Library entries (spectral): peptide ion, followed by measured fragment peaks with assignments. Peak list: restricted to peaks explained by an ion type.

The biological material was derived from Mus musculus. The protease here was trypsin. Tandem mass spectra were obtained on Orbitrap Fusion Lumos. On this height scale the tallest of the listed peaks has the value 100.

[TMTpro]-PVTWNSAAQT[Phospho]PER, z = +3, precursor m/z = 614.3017
159.092 74 imm(W)
175.119 17 y1
202.082 5 internal NS
260.139 6 internal TW-CO
288.134 7 internal TW
301.129 5 internal WN
305.214 26 cleaved tag
384.187 6 y3-NH3
401.214 53 y3
473.340 24 a2
484.253 27 y4-H3PO4
501.335 73 b2
574.388 7 a3
584.372 45 b3-H2O
602.383 100 b3
612.310 19 y5-H3PO4
683.347 45 y6-H3PO4
754.384 27 y7-H3PO4
760.467 10 a4
770.451 12 b4-H2O
781.323 12 y6
788.462 16 b4
841.415 37 y8-H3PO4
852.360 8 y7
902.504 7 b5
939.390 6 y8
955.456 26 y9-H3PO4
989.537 6 b6
1053.433 5 y9
Conf.: near certain

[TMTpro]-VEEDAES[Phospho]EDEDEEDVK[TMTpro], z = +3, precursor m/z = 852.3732
217.082 9 internal ED-CO
227.066 7 internal ED-H2O
241.082 7 internal EE-H2O
245.077 19 internal ED
259.092 3 internal EE
305.214 14 cleaved tag
342.093 4 internal DED-H2O
356.109 11 internal EED-H2O
360.104 4 internal DED
374.120 7 internal EED
376.288 7 a1
404.283 22 b1
451.320 100 y1
489.146 4 internal EDED
533.326 18 b2
550.389 37 y2
662.368 23 b3
665.415 38 y3
759.384 3 b4-H2O
776.444 6 y4-H2O
777.395 73 b4
794.458 20 y4
820.437 5 a5
830.421 3 b5-H2O
848.432 58 b5
905.490 5 y5-H2O
923.500 8 y5
949.479 4 a6
977.474 21 b6
1038.526 8 y6
1046.496 11 b7-H3PO4
1175.538 24 b8-H3PO4
1290.565 30 b9-H3PO4
1419.606 10 b10-H3PO4
1534.634 10 b11-H3PO4
Conf.: near certain

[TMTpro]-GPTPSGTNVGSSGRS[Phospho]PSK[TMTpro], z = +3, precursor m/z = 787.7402
305.214 27 cleaved tag
362.236 50 b1
451.319 24 y1
532.341 12 a3
538.351 9 y2
560.336 62 b3
635.404 100 y3
704.426 9 y4-H3PO4
744.417 16 b5
801.438 8 b6
902.487 9 b7
1016.531 17 b8
1115.598 11 b9
1148.630 16 y9-H3PO4
1531.811 8 a14
1559.805 14 b14
1628.830 99 b15-H3PO4
1703.896 57 y15-H3PO4
1801.875 13 y15
1901.996 20 y17-H3PO4
2361.200 94 precursor
Conf.: very likely